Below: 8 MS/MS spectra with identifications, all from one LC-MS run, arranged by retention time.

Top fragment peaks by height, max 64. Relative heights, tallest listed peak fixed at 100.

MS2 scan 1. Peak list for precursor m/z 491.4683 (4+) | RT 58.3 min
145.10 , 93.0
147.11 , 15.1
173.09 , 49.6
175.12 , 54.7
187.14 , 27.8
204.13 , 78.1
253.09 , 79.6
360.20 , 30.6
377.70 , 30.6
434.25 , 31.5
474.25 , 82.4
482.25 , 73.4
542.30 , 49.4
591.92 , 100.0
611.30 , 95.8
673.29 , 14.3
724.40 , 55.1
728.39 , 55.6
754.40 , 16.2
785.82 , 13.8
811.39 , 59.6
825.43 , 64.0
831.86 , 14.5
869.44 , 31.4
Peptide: ATQDTTHYDYYREDGK (good)
PTMs: none
Theoretical neutral mass: 1961.8391 Da
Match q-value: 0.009
Protein's organism: Pseudomonas putida
Measured neutral mass: 1961.844 Da
Explained peaks:
| m/z | ion |
|---|---|
| 147.11 | y1 |
| 204.13 | y2 |
| 673.29 | y10^2+ |
| 831.86 | y13^2+ |
| 173.09 | b2 |
| 145.10 | a2 |

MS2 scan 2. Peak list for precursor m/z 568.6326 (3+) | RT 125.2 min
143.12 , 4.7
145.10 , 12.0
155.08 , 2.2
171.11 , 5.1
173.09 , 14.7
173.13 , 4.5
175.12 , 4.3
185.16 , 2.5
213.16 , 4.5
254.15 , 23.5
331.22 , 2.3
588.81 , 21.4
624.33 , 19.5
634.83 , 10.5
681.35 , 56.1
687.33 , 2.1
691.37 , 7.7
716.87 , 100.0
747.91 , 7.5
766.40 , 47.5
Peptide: ATVANAANLAAFEERR (good)
PTMs: none
Theoretical neutral mass: 1702.8751 Da
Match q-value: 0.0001
Protein's organism: Pseudomonas putida
Measured neutral mass: 1702.876 Da
Explained peaks:
| m/z | ion |
|---|---|
| 175.12 | y1 |
| 331.22 | y2 |
| 588.81 | y10^2+ |
| 624.33 | y11^2+ |
| 681.35 | y12^2+ |
| 716.87 | y13^2+ |
| 766.40 | y14^2+ |
| 173.09 | b2 |
| 155.08 | b2-18 |
| 254.15 | b3-18 |
| 145.10 | a2 |
| 143.12 | internal VA-28 |
| 171.11 | internal VA |

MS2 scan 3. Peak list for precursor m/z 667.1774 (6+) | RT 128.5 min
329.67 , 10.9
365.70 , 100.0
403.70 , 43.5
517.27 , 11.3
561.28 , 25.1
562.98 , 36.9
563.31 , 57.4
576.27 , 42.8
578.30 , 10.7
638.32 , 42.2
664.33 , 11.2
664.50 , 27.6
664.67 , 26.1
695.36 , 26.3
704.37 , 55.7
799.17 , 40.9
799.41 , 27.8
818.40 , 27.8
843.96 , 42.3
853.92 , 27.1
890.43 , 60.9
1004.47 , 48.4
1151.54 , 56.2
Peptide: HTKPNPMAGVQGGIVEKEAPLHASNVAIFNGETNKADR (good)
PTMs: none
Theoretical neutral mass: 3997.0228 Da
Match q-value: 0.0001
Protein's organism: Pseudomonas putida
Measured neutral mass: 3997.021 Da
Explained peaks:
| m/z | ion |
|---|---|
| 704.37 | y6 |
| 890.43 | y8 |
| 1004.47 | y9 |
| 1151.54 | y10 |
| 576.27 | y10^2+ |
| 818.40 | y15^2+ |
| 853.92 | y16^2+ |
| 578.30 | b5 |
| 403.70 | b7^2+ |
| 517.27 | b10^2+ |
| 638.32 | b13^2+ |
| 561.28 | b5-17 |
| 329.67 | b6-17^2+ |
| 664.33 | prec-17^6+ |
| 664.50 | prec-17^6+ iso1 |
| 664.67 | prec-17^6+ iso2 |

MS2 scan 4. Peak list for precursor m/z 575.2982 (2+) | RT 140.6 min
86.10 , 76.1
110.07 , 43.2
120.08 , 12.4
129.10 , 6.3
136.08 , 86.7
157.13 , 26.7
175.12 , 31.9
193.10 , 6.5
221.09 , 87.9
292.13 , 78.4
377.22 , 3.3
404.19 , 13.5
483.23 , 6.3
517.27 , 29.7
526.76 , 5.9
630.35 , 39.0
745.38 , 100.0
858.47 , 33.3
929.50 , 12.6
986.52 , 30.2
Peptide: YGAIDLINDR (firm)
PTMs: none
Theoretical neutral mass: 1148.5826 Da
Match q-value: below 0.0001
Protein's organism: Pseudomonas putida
Measured neutral mass: 1148.582 Da
Explained peaks:
| m/z | ion |
|---|---|
| 175.12 | y1 |
| 404.19 | y3 |
| 517.27 | y4 |
| 630.35 | y5 |
| 745.38 | y6 |
| 858.47 | y7 |
| 929.50 | y8 |
| 986.52 | y9 |
| 221.09 | b2 |
| 292.13 | b3 |
| 193.10 | a2 |
| 86.10 | Imm-L/I |
| 136.08 | Imm-Y |

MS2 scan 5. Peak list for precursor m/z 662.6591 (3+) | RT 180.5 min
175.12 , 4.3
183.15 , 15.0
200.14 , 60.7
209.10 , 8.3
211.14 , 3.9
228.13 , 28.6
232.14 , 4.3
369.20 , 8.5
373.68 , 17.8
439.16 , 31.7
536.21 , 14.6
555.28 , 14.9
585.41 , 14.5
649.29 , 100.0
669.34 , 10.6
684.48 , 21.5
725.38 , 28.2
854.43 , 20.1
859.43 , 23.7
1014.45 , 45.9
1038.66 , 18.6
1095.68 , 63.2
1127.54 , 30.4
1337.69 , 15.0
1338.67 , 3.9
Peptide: HADDPLPILC[Carbamidomethyl]EGLWHGR (firm)
PTMs: carbamidomethylation on C10
Theoretical neutral mass: 1984.9578 Da
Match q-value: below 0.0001
Protein's organism: Pseudomonas putida
Measured neutral mass: 1984.955 Da
Explained peaks:
| m/z | ion |
|---|---|
| 175.12 | y1 |
| 232.14 | y2 |
| 369.20 | y3 |
| 555.28 | y4 |
| 725.38 | y6 |
| 854.43 | y7 |
| 1014.45 | y8 |
| 1127.54 | y9 |
| 1337.69 | y11 |
| 669.34 | y11^2+ |
| 209.10 | b2 |
| 439.16 | b4 |
| 536.21 | b5 |
| 649.29 | b6 |
| 373.68 | b7^2+ |
| 859.43 | b8 |
| 183.15 | internal PL-28 |
| 211.14 | internal PL |
Likely co-fragmented peptide: NIGPSGLVVVIVR, charge 2, m/z 661.91; its peaks: b2 228.13, y5 585.41, y6 684.48, y10 1038.66, y11 1095.68

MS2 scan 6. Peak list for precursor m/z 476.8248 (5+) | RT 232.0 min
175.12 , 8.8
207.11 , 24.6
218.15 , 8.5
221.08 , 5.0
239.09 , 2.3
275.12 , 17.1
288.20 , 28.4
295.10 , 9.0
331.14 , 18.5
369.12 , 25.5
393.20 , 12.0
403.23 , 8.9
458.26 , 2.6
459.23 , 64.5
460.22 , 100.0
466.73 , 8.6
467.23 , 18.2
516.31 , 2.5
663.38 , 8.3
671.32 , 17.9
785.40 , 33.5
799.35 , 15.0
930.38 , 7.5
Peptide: HHTFFEMLGNFSFGDYFKR (good)
PTMs: none
Theoretical neutral mass: 2379.0895 Da
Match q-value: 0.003
Protein's organism: Pseudomonas putida
Measured neutral mass: 2379.088 Da
Explained peaks:
| m/z | ion |
|---|---|
| 175.12 | y1 |
| 785.40 | y6 |
| 393.20 | y6^2+ |
| 466.73 | y7^2+ |
| 275.12 | b2 |
| 799.35 | b6 |
| 930.38 | b7 |

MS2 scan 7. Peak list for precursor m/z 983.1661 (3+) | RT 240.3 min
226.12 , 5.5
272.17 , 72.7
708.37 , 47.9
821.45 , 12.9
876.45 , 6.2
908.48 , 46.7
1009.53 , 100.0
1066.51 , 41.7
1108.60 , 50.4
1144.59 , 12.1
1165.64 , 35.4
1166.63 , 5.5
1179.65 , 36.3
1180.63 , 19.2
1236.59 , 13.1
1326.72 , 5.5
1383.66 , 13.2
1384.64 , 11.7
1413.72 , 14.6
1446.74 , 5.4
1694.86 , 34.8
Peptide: VVDPQKASYGVQDFSFAVTSLTMTSLR (good)
PTMs: none
Theoretical neutral mass: 2946.4797 Da
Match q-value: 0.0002
Protein's organism: Pseudomonas putida
Measured neutral mass: 2946.476 Da
Explained peaks:
| m/z | ion |
|---|---|
| 708.37 | y6 |
| 821.45 | y7 |
| 908.48 | y8 |
| 1009.53 | y9 |
| 1108.60 | y10 |
| 1179.65 | y11 |
| 1326.72 | y12 |
| 1413.72 | y13 |
| 1144.59 | b11 |
| 1236.59 | b23^2+ |
| 226.12 | internal PQ |

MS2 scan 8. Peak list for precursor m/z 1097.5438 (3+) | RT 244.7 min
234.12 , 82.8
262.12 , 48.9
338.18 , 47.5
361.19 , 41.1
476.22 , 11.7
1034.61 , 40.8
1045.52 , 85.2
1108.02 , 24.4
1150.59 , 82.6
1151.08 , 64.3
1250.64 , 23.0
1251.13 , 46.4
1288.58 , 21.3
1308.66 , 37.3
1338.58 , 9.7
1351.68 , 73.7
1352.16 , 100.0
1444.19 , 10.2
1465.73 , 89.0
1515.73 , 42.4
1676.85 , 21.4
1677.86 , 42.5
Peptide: NFVDLSDSIGDQIEEHLTQDPTHNLALIR (good)
PTMs: none
Theoretical neutral mass: 3289.6215 Da
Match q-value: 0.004
Protein's organism: Pseudomonas putida
Measured neutral mass: 3289.610 Da
Explained peaks:
| m/z | ion |
|---|---|
| 1034.61 | y9 |
| 1150.59 | y20^2+ |
| 1250.64 | y22^2+ |
| 1351.68 | y24^2+ |
| 1465.73 | y26^2+ |
| 262.12 | b2 |
| 361.19 | b3 |
| 476.22 | b4 |
| 234.12 | a2 |

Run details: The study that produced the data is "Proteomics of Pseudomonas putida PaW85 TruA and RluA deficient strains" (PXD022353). Source species: Pseudomonas putida KT2440. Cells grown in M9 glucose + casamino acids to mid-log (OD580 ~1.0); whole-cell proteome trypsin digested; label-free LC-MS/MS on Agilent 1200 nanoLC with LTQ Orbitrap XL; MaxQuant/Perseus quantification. Conditions of this sample: strain: PaW85 (KT2440 isogenic); material: whole cells; genotype: wild type; medium: M9 glucose + casamino acids; time: mid-log phase. Digestion enzyme: trypsin. The instrument was LTQ Orbitrap XL.